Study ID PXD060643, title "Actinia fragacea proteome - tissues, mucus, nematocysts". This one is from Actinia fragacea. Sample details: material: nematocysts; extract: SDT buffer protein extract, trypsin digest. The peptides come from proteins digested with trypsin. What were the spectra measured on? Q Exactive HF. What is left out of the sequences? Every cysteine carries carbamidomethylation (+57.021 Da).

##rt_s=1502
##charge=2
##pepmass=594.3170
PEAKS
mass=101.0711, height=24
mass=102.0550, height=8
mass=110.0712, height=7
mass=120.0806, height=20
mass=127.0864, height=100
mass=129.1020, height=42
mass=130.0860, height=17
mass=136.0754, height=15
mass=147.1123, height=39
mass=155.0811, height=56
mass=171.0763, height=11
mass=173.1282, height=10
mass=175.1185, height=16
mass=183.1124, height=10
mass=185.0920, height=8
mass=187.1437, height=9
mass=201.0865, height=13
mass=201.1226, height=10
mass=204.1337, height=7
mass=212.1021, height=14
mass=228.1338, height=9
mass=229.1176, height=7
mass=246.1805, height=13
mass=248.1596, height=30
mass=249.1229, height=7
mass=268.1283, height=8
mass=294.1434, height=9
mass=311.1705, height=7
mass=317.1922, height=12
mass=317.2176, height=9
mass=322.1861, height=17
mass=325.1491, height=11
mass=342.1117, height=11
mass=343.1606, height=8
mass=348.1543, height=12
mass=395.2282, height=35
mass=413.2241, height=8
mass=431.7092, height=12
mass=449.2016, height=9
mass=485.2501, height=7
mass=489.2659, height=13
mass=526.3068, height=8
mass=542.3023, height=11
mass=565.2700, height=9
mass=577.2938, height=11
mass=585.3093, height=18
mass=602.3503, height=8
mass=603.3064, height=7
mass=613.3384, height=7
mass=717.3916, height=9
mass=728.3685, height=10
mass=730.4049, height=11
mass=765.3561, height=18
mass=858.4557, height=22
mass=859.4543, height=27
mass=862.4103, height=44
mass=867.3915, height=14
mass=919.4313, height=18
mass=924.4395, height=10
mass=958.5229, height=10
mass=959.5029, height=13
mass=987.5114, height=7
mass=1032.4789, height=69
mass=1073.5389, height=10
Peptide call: QTVEQLNEVK (confident)
Modifications: none | Formula: C50H86N14O19 | Theoretical neutral mass: 1186.6194 Da | Precursor mass error: +0.1 ppm | Explained intensity: 25% | Protein match: Early endosome antigen 1-like (LOC116303071, A0A6P8IPU7) | Neutral mass: 1186.619 Da
Matched peaks: {"y1-H2O": 129.1020, "y1": 147.1123, "y7": 859.4543, "a1": 101.0711, "p-H2O++": 585.3093, "y1-NH3": 130.0860, "b2-H2O": 212.1021, "y4": 489.2659, "y2": 246.1805, "y6": 730.4049, "b8-H2O": 924.4395, "y8": 958.5229, "y5": 602.3503, "immonium E": 102.0550, "b3-H2O": 311.1705}